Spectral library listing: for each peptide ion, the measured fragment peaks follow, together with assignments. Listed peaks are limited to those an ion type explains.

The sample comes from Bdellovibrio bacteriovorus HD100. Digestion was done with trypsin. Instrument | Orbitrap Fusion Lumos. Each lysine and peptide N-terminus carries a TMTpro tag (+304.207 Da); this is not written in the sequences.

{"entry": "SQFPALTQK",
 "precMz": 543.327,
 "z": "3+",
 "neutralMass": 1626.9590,
 "peaks": [[120.080,20,"imm. F"],[281.679,9,"y2-NH3++"],[305.214,15,"whole tag"],[451.319,73,"y1"],[520.304,61,"b2"],[562.349,18,"y2-NH3"],[579.377,34,"y2"],[639.378,21,"a3"],[667.372,100,"b3"],[680.425,38,"y3"],[793.507,7,"y4"],[807.470,8,"a5"],[835.459,46,"b5"],[864.541,7,"y5"]]}
Reliability: high, 99%

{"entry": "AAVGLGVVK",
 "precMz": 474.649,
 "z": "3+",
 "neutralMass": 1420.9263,
 "peaks": [[275.697,4,"y2++"],[305.214,8,"whole tag"],[348.256,3,"a1"],[376.251,14,"b1"],[419.294,4,"a2"],[433.310,3,"y1-H2O"],[447.288,31,"b2"],[451.319,97,"y1"],[518.366,4,"a3"],[546.356,26,"b3"],[550.388,89,"y2"],[603.378,100,"b4"],[649.456,6,"y3"],[688.462,4,"y4-H2O"],[706.477,13,"y4"],[716.462,16,"b5"],[745.492,3,"a6"],[773.483,78,"b6"],[872.549,6,"b7"]]}
Reliability: high, 99%

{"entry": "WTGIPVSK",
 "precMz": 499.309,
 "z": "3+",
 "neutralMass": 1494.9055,
 "peaks": [[284.160,3,"int(PVS)"],[305.214,16,"whole tag"],[367.740,14,"y4++"],[451.319,48,"y1"],[463.298,7,"a1"],[491.292,15,"b1"],[538.351,100,"y2"],[592.340,18,"b2"],[637.419,27,"y3"],[649.362,83,"b3"],[716.456,3,"y4-H2O"],[762.446,29,"b4"]]}
Reliability: high, 99%

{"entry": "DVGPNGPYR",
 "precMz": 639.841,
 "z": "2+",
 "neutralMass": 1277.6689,
 "peaks": [[269.124,2,"int(GPN)"],[321.155,7,"y2-NH3"],[418.207,8,"y3-NH3"],[420.241,29,"b1"],[435.235,4,"y3"],[475.228,9,"y4-NH3"],[491.316,2,"a2"],[492.256,10,"y4"],[519.308,10,"b2"],[576.331,19,"b3"],[589.272,7,"y5-NH3"],[630.835,3,"precursor-H2O++"],[631.329,5,"precursor-NH3++"],[686.325,6,"y6-NH3"],[703.352,6,"y6"],[743.346,7,"y7-NH3"],[759.431,2,"a5"],[760.372,13,"y7"],[787.425,6,"b5"],[842.416,6,"y8-NH3"],[844.448,13,"b6"],[859.440,100,"y8"]]}
Reliability: high, 99%